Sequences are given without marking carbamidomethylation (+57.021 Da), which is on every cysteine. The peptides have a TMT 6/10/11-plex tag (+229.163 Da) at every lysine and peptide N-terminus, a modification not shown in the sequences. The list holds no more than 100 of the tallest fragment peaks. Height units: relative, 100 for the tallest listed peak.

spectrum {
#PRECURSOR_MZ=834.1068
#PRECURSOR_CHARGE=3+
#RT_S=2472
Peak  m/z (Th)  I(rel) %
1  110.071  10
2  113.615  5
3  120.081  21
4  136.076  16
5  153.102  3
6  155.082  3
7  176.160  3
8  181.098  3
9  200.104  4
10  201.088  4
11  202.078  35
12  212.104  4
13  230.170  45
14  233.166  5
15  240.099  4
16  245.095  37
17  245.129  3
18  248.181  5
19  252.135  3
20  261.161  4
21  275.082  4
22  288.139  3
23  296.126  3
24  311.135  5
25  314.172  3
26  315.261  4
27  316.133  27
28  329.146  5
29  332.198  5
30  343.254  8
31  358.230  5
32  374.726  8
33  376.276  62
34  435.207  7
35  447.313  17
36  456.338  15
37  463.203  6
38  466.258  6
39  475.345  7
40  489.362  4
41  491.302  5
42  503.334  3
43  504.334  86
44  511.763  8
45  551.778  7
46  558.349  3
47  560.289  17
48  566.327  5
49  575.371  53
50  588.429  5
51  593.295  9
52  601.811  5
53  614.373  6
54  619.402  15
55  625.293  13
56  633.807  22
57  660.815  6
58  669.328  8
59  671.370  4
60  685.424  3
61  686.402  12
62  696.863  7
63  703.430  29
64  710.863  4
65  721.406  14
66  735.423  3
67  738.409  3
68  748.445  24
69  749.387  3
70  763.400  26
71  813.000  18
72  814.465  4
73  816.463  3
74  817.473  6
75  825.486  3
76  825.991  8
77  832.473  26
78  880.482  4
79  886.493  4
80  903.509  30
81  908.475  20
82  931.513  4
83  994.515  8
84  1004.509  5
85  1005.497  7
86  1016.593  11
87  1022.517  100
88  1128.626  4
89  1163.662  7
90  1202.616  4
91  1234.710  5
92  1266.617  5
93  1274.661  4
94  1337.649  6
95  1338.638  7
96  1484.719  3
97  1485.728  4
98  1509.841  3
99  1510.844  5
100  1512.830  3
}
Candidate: no confident match

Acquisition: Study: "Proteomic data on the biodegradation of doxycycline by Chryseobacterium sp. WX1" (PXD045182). The sample analysed here came from Chryseobacterium sp. P567. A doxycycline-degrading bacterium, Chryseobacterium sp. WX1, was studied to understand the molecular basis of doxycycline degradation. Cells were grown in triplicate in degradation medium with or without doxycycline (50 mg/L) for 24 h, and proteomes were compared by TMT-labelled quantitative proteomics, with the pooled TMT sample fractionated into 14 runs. Recorded for this sample: strain: WX1; material: cells; time: 24 h; medium: doxycycline degradation medium. Enzyme: trypsin. MS2 spectra: HCD, acquired on Orbitrap Exploris 480.